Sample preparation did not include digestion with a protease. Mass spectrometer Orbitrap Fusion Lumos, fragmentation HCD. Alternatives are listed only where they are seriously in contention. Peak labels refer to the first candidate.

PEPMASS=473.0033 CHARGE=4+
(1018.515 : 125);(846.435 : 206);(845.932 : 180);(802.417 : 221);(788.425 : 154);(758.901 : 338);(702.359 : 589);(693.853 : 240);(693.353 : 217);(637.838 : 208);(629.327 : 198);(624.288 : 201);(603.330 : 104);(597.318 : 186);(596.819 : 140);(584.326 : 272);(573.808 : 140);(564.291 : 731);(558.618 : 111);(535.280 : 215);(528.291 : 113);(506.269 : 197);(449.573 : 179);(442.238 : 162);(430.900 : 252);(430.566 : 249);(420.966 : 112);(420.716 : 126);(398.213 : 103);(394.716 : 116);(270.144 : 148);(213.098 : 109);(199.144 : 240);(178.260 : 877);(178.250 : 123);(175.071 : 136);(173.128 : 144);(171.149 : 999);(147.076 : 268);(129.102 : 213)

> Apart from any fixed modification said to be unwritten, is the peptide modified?
None to report.

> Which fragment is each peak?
[(147.076, "y1+ +Q"), (788.425, "y7+"), (394.716, "y7++"), (1018.515, "y9+ +TE"), (573.808, "y10++ +K"), (637.838, "y11++ +Q"), (702.359, "y12++ +E"), (758.901, "y13++ +I"), (506.269, "y13+++"), (802.417, "y14++ +S"), (535.280, "y14+++"), (845.932, "y15++ +S"), (564.291, "y15+++"), (597.318, "y16+++ +V"), (199.144, "b2+ +VV"), (629.327, "y11-NH3++"), (693.353, "y12-H2O++"), (171.149, "a2+"), (175.071, "int(SS)"), (693.853, "y12-H2O++ 13C"), (846.435, "y15++ 13C")]

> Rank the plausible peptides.
VVSSIEQKTEGAEKKQQ (99%)